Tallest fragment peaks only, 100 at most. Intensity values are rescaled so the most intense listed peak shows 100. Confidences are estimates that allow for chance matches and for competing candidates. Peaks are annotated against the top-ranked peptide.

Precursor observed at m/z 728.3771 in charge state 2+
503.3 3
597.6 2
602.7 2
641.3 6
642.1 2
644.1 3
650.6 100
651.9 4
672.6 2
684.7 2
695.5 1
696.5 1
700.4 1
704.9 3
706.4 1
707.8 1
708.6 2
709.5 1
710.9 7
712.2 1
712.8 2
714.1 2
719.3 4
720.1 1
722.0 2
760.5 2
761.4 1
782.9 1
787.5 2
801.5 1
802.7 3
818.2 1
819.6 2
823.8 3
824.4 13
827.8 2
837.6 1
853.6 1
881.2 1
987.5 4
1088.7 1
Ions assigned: {"503.3": "y5+", "760.5": "y8+", "987.5": "y11+", "650.6": "y15++"}
Possible peptides:
- GVPGGTGGLSAVSSGPR (prob. 98%)
PTMs: none | Elemental formula: C60H102N20O22 | Calculated monoisotopic mass: 1454.7478 Da | Matched intensity: 55% | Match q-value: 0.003 | Source protein: Proline-, glutamic acid- and leucine-rich protein 1 (PELP1, Q8IZL8) | Peptide ends: one end was not made by the enzyme | Order not shown by the fragments: G1-V2, P3-T6, G7-L9, S10-V12, S13-R17

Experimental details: The sample was sourced from Homo sapiens. Protein cleavage by trypsin. MS instrument: LTQ Orbitrap Velos | fragmentation: CID. MS2 resolution: low (0.5 m/z tolerance).